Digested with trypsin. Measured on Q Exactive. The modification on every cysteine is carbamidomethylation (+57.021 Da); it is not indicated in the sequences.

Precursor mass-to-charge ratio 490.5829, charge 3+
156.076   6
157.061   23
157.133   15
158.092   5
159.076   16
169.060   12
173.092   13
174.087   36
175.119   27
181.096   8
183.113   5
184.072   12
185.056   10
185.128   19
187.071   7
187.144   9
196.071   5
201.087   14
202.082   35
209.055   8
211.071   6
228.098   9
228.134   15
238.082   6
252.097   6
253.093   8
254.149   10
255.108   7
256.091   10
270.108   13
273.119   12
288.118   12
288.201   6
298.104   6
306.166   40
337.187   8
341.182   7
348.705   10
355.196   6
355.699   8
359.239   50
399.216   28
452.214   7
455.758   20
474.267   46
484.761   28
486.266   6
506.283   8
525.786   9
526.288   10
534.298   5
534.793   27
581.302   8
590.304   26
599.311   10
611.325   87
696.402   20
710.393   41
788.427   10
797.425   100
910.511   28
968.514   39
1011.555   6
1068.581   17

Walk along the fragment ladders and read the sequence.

The precursor has m/z 490.5829 and charge 3+, which gives a neutral mass of 1468.727 Da.

With water plus a proton (19.018) as the starting point, the y ladder from the C-terminus reads:
y1 175.119: +156.101 = R
y2 288.201: +113.082 = L/I
y3 359.239: +71.038 = A
y4 474.267: +115.028 = D
y5 611.325: +137.058 = H
y6 710.393: +99.068 = V
y7 797.425: +87.032 = S
y8 910.511: +113.086 = L/I
y9 1011.555: +101.044 = T
y10 1068.581: +57.026 = G
Last y -> MH+ (whole peptide): 401.15 = unidentified residues

b series, reading in from the N-terminus, initial value a proton (1.007):
b2 202.082: +201.075 = tentatively N + S, order unknown
b3 273.119: +71.037 = A

Between the cleavages of b 273.119 and y 1068.581, by the precursor mass: 129.04 = E

Partial sequence: [gap 201.075]AEGTLSVHDALR. Each L may be isoleucine.

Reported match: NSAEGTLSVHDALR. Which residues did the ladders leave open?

NS weighs 201.075, for the gap of 201.075.
Calculated mass 1468.727 Da; observed 1468.727 Da.

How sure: high, 99%
Assignments: 797.425: y7 | 611.325: y5 | 359.239: y3 | 474.267: y4 | 710.393: y6 | 306.166: y5++ | 174.087: a2 | 202.082: b2 | 399.216: y7++ | 910.511: y8 | 175.119: y1 | 534.793: y10++ | 590.304: y11-H2O++ | 455.758: y8++ | 185.128: internal AL | 1068.581: y10 | 159.076: internal SA | 157.133: internal AL-CO | 201.087: internal AE | 173.092: internal AE-CO | 270.108: internal SAE-H2O | 273.119: b3 | 169.060: internal EG-H2O | 288.118: internal SAE | 184.072: b2-H2O | 599.311: y11++ | 256.091: b3-NH3 | 526.288: y10-H2O++ isotope | 185.056: b2-NH3 | 525.786: y10-H2O++ | 355.699: y6++ | 253.093: internal HD | 506.283: y9++ | 255.108: b3-H2O | 187.071: internal EG | 1011.555: y9 | 288.201: y2 | 158.092: y1-NH3